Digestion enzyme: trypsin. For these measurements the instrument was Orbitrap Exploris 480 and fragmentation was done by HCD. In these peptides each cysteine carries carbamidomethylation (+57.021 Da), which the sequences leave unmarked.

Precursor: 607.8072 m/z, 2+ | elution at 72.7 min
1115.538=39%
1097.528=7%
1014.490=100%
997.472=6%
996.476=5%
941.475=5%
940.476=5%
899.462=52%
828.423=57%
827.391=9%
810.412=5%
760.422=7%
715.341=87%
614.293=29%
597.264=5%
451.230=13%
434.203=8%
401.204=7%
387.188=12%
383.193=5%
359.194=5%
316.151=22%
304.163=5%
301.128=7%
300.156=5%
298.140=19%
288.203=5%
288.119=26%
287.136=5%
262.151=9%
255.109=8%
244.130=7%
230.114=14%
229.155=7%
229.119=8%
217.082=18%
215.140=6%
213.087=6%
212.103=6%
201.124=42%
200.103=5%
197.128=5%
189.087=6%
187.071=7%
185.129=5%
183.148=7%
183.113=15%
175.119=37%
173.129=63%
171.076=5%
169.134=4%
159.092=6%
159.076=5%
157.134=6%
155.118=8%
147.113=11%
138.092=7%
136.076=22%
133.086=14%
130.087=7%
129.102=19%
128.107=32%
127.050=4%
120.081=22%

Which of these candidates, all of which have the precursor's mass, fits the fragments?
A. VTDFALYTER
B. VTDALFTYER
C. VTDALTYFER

C, namely VTDALTYFER. The number of matched b and y ions is 8 for A, 10 for B and 12 for C.

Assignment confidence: 0.99
Peak labels: 120.081 (immonium F); 136.076 (immonium Y); 157.134 (internal AL-CO); 159.076 (internal DA-CO); 173.129 (a2); 175.119 (y1); 183.113 (b2-H2O); 185.129 (internal AL); 187.071 (internal DA); 189.087 (internal TD-CO); 197.128 (internal LT-H2O); 201.124 (b2); 215.140 (internal LT); 217.082 (internal TD); 287.136 (y2-NH3); 288.119 (internal TDA); 298.140 (b3-H2O); 300.156 (internal DAL); 304.163 (y2); 316.151 (b3); 359.194 (a4); 387.188 (b4); 401.204 (internal TDAL); 434.203 (y3-NH3); 451.230 (y3); 597.264 (y4-NH3); 614.293 (y4); 715.341 (y5); 810.412 (y6-H2O); 828.423 (y6); 899.462 (y7); 996.476 (y8-H2O); 997.472 (y8-NH3); 1014.490 (y8); 1097.528 (y9-H2O); 1115.538 (y9)